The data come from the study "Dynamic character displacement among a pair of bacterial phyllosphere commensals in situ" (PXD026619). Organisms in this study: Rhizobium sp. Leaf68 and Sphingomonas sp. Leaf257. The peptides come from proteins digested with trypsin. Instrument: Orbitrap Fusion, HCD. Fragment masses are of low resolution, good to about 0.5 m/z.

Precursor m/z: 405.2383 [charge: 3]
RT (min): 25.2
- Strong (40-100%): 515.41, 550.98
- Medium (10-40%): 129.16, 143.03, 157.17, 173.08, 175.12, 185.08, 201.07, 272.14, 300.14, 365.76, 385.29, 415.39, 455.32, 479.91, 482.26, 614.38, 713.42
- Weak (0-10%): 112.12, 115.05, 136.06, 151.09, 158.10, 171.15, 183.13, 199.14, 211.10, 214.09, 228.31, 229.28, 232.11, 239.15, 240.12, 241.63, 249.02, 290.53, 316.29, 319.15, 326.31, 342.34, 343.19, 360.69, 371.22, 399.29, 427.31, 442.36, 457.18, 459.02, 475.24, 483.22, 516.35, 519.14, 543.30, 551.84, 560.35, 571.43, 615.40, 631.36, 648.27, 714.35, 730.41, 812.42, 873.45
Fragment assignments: 157.17 is a_2, 175.12 is y_1, 185.08 is b_2, 316.29 is y_5++, 365.76 is y_6++, 385.29 is b_4, 415.39 is y_7++, 479.91 is y_8++, 515.41 is y_9++, 543.30 is y_4-NH3, 550.98 is y_10++, 560.35 is y_4, 614.38 is y_5-NH3, 615.40 is y_5-NH3 13C, 631.36 is y_5, 713.42 is y_6-NH3, 714.35 is y_6-NH3 13C, 730.41 is y_6
Proposed peptides:
* LAAEVVATQRR, probability 99%
Modifications: none
Theoretical neutral mass: 1212.6939 Da
Precursor mass error: -0.7 ppm
Bonds covered: 8 of 10
From protein: DUF305 domain-containing protein (HKX05_19725, A0A7Y7QZ46)
Residues: 95-105
Stretches of unproven order: T8-R10